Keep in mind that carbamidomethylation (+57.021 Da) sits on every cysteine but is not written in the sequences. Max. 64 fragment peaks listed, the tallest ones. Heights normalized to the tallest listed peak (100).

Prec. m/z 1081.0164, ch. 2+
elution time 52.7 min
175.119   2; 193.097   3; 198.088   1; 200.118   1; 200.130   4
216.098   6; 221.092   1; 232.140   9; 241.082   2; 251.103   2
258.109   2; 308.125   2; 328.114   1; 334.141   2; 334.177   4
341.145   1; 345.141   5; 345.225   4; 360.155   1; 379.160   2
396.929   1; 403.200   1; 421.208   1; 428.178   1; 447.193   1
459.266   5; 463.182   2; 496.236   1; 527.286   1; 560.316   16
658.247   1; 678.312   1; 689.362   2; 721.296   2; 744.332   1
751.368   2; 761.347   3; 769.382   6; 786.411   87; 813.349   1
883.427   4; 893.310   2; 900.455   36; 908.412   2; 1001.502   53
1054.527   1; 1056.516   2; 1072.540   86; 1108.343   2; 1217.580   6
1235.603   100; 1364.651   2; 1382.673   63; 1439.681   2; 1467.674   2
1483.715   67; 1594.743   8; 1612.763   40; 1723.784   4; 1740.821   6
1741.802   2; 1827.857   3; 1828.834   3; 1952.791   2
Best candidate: LGYSQETFYATNPETNIGR
Reliability: 0.99
PTMs: none
Calculated monoisotopic mass: 2160.0124 Da
Intensity explained: 93%
Bond coverage: 16 of 18
From protein: PSP1 C-terminal domain-containing protein (FUT82_15760, A0AAE6M7Z2)
Measured neutral mass: 2160.018 Da
Interpreted peaks: {"y1": 175.12, "int(GY-CO)": 193.10, "int(SQ-H2O)": 198.09, "int(SQ)": 216.10, "int(GY)": 221.09, "y2": 232.14, "int(YS)": 251.10, "int(QE)": 258.11, "int(GYS)": 308.13, "b3": 334.18, "int(NPE)": 341.15, "int(SQE)": 345.14, "y3": 345.23, "int(YSQ)": 379.16, "b4-H2O": 403.20, "b4": 421.21, "y4": 459.27, "y5": 560.32, "b6": 678.31, "y6": 689.36, "b7-H2O": 761.35, "y7-NH3": 769.38, "y7": 786.41, "y8-NH3": 883.43, "y8": 900.46, "b8-H2O": 908.41, "y9": 1001.50, "y10-H2O": 1054.53, "y10": 1072.54, "y11": 1235.60, "y12-H2O": 1364.65, "y12": 1382.67, "y13": 1483.72, "y14-H2O": 1594.74, "y14": 1612.76, "y15-NH3": 1723.78, "y15": 1740.82, "y16": 1827.86}

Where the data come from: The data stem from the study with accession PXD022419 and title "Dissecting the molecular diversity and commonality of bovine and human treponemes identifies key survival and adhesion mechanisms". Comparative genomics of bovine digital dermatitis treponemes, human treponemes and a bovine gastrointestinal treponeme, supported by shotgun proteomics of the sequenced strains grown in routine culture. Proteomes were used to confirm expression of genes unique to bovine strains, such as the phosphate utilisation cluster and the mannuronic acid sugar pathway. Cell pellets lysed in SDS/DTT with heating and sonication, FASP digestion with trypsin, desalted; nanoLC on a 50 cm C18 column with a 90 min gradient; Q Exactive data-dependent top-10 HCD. Recorded for this sample: organism: Treponema phagedenis; material: cell pellet. The proteins were cleaved with trypsin. The mass spectrometer used for acquisition was Q Exactive.